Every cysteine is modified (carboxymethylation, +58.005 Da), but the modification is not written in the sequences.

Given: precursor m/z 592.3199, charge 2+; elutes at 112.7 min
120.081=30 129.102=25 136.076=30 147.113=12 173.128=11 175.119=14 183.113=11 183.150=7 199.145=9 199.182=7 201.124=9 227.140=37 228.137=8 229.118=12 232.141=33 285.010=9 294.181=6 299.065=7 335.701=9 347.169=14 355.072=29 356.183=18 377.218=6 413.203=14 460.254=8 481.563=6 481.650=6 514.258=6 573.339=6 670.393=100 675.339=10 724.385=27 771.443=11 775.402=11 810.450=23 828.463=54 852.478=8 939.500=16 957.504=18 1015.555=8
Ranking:
- (+27.99)-VVEGTPLIDGR | fairly confident, 85%
Calculated monoisotopic mass: 1182.6245 Da | Precursor mass error: +0.7 ppm | Backbone bonds with an ion: 9 of 10 | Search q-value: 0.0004 | Measured neutral mass: 1182.625 Da | Order taken from the database: V1-V2
Peaks accounted for: y1 = 175.12; a2 = 199.15; internal-VE-CO = 201.12; b2 = 227.14; internal-VE = 229.12; y2 = 232.14; y6(2+) = 335.70; y3 = 347.17; b3 = 356.18; y7-H2O(2+) = 377.22; b4 = 413.20; y4 = 460.25; b5 = 514.26; y5 = 573.34; y6 = 670.39; b7 = 724.39; y7 = 771.44; y8-H2O = 810.45; y8 = 828.46; y9-H2O = 939.50; y9 = 957.50

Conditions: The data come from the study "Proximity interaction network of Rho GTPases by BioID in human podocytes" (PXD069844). Sample from Homo sapiens. Recorded for this sample: material: immortalized podocytes, streptavidin pulldown; treatment: BioID bait Rac1; genotype: nucleotide-free mutant. The digest was prepared with trypsin. The mass spectrometer was Orbitrap Fusion.